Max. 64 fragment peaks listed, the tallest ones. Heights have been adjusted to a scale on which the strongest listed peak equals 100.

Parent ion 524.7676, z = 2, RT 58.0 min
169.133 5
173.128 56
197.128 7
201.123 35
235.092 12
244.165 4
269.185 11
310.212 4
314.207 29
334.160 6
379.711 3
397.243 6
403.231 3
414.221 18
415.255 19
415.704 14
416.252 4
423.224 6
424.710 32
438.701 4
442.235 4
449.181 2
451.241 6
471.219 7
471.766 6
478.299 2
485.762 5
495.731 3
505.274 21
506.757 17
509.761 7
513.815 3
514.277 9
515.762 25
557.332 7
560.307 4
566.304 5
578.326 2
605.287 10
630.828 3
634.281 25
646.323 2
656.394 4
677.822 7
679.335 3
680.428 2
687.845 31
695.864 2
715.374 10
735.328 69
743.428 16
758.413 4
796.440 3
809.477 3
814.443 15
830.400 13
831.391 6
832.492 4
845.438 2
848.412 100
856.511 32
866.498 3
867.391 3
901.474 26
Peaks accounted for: 173.128: a2, 201.123: b2, 235.092: y2, 314.207: b3, 334.160: y3, 397.243: b4-H2O, 415.255: b4, 415.704: y7-H2O^2, 424.710: y7^2, 442.235: b8-H2O^2, 451.241: b8^2, 471.219: y4, 515.762: parent-H2O^2, 560.307: b5-H2O, 634.281: y5, 715.374: b6, 735.328: y6, 796.440: b7-H2O, 814.443: b7, 830.400: y7-H2O, 848.412: y7, 901.474: b8
Sequence: SLLTYHVSE
P(correct): 99%
PTMs: none
Molecular formula: C47H73N11O16
Bond coverage: 7 of 8
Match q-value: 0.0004
Observed mass: 1047.521 Da

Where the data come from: Protease: trypsin. How were the spectra acquired? On LTQ Orbitrap Velos, using CID.